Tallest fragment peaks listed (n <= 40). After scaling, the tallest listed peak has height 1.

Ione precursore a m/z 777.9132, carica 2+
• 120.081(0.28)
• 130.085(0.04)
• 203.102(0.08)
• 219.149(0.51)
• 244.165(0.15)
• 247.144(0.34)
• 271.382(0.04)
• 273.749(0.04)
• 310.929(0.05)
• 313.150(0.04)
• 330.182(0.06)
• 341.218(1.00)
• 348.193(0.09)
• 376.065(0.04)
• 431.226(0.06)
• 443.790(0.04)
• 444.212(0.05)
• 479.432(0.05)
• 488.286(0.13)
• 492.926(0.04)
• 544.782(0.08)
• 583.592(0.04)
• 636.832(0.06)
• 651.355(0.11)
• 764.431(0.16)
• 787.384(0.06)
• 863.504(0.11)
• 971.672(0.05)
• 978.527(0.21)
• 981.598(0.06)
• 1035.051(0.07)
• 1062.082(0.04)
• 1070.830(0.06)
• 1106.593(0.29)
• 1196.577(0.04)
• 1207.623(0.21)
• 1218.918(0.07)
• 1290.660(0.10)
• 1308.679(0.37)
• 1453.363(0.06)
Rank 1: VFTTQDVIYFPPK (confidence 0.99)
Formula: C76H111N15O20
Precursor mass error: -0.7 ppm
Share of listed intensity explained: 80%
Taxon: Homo sapiens
Stretches of unproven order: V1-F2, P12-K13
Fragment matches:
immonium F: 120.081
y1-NH3+: 130.085
internal TT: 203.102
a2+: 219.149
y2+: 244.165
b2+: 247.144
b3-H2O+: 330.182
y3+: 341.218
b3+: 348.193
b4-H2O+: 431.226
y4+: 488.286
y5+: 651.355
y6+: 764.431
y7+: 863.504
y8+: 978.527
y9+: 1106.593
y10+: 1207.623
y11-H2O+: 1290.660
y11+: 1308.679

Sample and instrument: The sample was prepared from Homo sapiens. Peptides were generated by digestion with trypsin. Dissociation method: HCD.